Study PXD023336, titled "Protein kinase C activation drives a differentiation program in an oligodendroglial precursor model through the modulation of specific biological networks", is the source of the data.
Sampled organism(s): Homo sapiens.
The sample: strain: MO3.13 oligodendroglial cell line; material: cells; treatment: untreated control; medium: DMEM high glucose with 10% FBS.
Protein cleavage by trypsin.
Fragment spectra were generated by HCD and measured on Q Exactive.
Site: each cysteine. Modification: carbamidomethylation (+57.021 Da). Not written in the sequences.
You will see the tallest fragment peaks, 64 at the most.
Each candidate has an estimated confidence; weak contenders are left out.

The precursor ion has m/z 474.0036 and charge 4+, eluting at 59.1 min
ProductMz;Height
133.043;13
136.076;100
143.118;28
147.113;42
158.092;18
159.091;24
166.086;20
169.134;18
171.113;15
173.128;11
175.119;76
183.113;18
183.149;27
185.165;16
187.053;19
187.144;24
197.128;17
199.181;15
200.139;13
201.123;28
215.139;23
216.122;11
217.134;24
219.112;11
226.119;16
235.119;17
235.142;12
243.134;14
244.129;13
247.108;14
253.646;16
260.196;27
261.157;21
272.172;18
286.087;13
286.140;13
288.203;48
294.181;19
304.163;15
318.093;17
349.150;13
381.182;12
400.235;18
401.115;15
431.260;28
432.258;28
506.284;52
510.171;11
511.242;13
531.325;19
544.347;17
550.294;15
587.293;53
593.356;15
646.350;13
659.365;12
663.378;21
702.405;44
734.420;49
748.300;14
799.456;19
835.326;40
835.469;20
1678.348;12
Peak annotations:
  175.119 y1+
  272.172 y2+
  506.284 y4+
  253.646 y4++
  702.405 y6+
  799.456 y7+
  400.235 y7++
  158.092 y1-NH3+
  587.293 b11-H2O++
  294.181 internal-PPV
Likeliest peptide: GNNFNHISPIPPVPHPR
Estimated confidence: 90%
Elemental formula: C86H129N27O22
Calculated monoisotopic mass: 1891.9805 Da
Matched intensity: 23%
Backbone bonds with an ion: 5 of 16
Protein match: Palmdelphin (PALMD, Q9NP74)
Position in protein: 314-330
Order not fixed by the main ion series: G1-I10, P12-V13, P14-H15